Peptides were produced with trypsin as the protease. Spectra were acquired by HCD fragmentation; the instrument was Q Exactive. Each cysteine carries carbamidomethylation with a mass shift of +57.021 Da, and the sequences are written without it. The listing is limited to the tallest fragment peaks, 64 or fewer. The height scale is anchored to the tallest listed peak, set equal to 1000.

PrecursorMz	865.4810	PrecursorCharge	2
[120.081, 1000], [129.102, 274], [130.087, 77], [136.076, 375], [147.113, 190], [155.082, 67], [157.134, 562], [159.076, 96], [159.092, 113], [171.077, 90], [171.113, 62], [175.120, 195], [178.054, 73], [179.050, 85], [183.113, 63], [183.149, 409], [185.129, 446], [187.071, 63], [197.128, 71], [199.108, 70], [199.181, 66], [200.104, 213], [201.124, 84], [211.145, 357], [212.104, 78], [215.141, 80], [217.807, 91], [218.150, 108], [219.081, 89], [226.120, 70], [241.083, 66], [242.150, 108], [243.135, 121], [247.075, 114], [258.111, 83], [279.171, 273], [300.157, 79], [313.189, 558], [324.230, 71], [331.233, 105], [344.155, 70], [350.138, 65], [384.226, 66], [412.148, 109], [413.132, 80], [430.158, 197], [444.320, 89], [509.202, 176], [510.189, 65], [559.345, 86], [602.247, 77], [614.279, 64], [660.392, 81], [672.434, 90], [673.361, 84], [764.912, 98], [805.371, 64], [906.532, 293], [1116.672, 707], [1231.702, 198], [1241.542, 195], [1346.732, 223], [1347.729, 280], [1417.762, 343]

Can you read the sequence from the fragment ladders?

Precursor: m/z 865.4810; charge: 2+; neutral mass: 1728.947 Da.

y ions: C-terminus first, starting mass water plus a proton (19.018):
y1 147.113: +128.095 = K
y2 218.150: +71.037 = A
y3 331.233: +113.083 = L/I
y4 444.320: +113.087 = L/I
y5 559.345: +115.025 = D
y6 672.434: +113.089 = L/I
y8 906.532: +234.098 = a gap (could be A + Y, or F + S, or H + P, in either order)
y10 1116.672: +210.140 = a gap (could be L/I + P, in either order)
y11 1231.702: +115.030 = D
y12 1346.732: +115.030 = D
y13 1417.762: +71.030 = A
Whole peptide (MH+) minus the last y ion: 312.19 = possibly R + R

b ladder as read from the N-terminus, with a proton (1.007) as the base:
b2 185.129: +184.122 = a gap (could be A + L/I, in either order)
b3 313.189: +128.060 = Q
b4 384.226: +71.037 = A
b6 614.279: +230.053 = possibly D + D

These steps get as far as <gap 184.122>QADD<gap 210.140><gap 234.098>LDLLAK, leaving the gaps open. I and L are not distinguished.

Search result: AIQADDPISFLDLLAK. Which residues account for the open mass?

184.122 Da is AI, whose residues add up to 184.121.
210.140 Da is PI, whose residues add up to 210.137.
234.098 Da is SF, whose residues add up to 234.100.
Its calculated mass is 1728.930 Da, and the precursor gives 1728.947.

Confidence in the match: very strong
Labelled peaks: [(120.081, "imm F"), (129.102, "y1-18"), (130.087, "y1-17"), (147.113, "y1"), (157.134, "a2"), (159.076, "internal AD-28"), (183.149, "internal PI-28"), (185.129, "b2"), (187.071, "internal AD"), (200.104, "internal QA"), (201.124, "y2-17"), (211.145, "internal PI"), (218.150, "y2"), (242.150, "internal IQ"), (313.189, "b3"), (331.233, "y3"), (384.226, "b4"), (430.158, "internal QADD"), (444.320, "y4"), (559.345, "y5"), (614.279, "b6"), (672.434, "y6"), (673.361, "internal PISFLD"), (906.532, "y8"), (1116.672, "y10"), (1231.702, "y11"), (1346.732, "y12"), (1347.729, "y12 13C"), (1417.762, "y13")]